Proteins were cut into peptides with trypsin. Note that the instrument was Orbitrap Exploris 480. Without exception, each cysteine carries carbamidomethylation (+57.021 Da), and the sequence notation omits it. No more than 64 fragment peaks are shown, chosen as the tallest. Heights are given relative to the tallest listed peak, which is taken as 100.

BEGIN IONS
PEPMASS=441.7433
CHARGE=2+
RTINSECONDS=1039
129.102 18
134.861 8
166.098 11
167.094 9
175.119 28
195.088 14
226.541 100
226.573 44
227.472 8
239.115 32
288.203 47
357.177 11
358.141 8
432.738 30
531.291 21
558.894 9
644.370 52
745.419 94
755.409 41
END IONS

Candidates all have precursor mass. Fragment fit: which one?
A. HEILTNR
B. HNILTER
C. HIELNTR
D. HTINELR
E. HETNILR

D - HTINELR.

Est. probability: 99%
Interpreted peaks:
175.119 y1
288.203 y2
531.291 y4
644.370 y5
745.419 y6
239.115 b2
432.738 precursor-H2O^2
357.177 INE internal